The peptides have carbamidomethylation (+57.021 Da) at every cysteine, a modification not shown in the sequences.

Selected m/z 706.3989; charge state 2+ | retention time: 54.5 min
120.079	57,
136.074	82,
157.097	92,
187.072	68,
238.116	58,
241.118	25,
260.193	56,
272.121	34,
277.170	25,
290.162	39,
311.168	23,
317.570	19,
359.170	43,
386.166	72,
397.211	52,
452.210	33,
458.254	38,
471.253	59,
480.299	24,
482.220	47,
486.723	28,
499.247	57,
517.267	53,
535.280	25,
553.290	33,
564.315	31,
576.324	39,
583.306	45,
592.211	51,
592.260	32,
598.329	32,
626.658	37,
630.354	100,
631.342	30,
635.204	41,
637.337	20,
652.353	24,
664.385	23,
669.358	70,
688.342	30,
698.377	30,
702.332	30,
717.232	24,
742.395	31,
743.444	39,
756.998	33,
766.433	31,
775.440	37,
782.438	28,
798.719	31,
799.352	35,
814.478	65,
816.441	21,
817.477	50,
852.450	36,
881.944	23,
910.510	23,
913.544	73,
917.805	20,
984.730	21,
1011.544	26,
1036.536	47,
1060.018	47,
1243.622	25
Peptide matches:
  (carb)-LDNLVAILDINR (good)
Bonds covered: 8 of 11; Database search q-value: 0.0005; Organism: Homo sapiens; Order not fixed by the main ion series: D9-R12
Marked peaks: b1 157.097, b2 272.121, b3 386.166, a4 471.253, b4-17 482.220, b4 499.247, y4 517.267, b5 598.329, y5 630.354, b6 669.358, y6 743.444, b7 782.438, y7 814.478, y8 913.544

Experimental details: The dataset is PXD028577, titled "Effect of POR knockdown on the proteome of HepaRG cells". Sample species: Homo sapiens. Sample conditions: strain: HepaRG; material: differentiated HepaRG cells. The peptides come from proteins digested with trypsin. Data were collected on 6550 iFunnel Q-TOF LC/MS.